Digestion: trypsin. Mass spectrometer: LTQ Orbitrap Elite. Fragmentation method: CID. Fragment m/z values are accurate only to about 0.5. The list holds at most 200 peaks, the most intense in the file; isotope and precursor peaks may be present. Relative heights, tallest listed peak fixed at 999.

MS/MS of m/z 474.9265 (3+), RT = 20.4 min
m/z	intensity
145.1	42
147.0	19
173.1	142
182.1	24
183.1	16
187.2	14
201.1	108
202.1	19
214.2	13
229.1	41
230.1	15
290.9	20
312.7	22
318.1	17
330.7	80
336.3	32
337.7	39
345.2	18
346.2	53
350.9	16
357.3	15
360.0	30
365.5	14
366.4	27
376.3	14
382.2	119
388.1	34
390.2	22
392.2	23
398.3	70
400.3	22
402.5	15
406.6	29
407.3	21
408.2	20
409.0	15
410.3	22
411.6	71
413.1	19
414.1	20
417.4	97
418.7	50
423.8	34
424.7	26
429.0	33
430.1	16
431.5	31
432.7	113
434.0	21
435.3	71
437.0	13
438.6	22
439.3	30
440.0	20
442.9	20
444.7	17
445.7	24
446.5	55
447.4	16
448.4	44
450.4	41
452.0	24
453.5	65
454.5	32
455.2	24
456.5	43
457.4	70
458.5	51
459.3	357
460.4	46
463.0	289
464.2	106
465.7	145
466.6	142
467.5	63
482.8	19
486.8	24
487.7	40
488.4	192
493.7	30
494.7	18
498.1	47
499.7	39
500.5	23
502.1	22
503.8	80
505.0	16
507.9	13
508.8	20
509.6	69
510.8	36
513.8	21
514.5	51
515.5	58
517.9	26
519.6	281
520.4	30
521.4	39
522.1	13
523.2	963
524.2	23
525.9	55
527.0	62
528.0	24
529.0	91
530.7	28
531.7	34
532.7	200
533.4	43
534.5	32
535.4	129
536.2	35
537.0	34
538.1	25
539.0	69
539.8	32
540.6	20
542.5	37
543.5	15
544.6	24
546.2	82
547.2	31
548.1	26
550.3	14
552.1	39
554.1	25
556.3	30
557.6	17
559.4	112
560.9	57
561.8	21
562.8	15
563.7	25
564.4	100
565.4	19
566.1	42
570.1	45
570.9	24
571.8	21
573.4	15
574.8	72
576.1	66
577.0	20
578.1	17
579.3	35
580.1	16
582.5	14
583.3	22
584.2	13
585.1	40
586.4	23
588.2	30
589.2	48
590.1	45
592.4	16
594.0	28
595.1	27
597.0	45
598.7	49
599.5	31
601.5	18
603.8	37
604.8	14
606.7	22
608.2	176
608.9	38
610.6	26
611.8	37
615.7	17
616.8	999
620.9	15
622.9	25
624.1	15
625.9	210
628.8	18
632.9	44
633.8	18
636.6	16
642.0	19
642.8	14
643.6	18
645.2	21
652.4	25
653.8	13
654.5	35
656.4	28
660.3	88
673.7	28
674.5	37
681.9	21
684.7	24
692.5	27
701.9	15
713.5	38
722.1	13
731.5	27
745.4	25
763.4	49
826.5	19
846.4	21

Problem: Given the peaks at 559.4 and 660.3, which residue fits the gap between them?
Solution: The spacing of 100.9 matches threonine (T), whose residue mass is 101.0.

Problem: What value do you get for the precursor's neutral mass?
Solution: First m/z − 1.00728, then × 3: 1421.758 Da.

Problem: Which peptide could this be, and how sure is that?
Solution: TAYAATLATAAAAQK 0.99

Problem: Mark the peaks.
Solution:
b2: 173.1
y7²⁺: 330.7
b3: 336.3
y3: 346.2
b8²⁺: 382.2
y4: 417.4
b9²⁺: 432.7
b10-H2O²⁺: 459.3
y5: 488.4
b11²⁺: 503.8
y12-H2O²⁺: 535.4
y6: 559.4
b6: 579.3
b6 iso1: 580.1
y13-H2O²⁺: 616.8
y13²⁺: 625.9
y7: 660.3
y8: 731.5
b8: 763.4

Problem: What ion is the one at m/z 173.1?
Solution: m/z 173.1 represents b2, namely the first 2 residues (TA), charge 1+.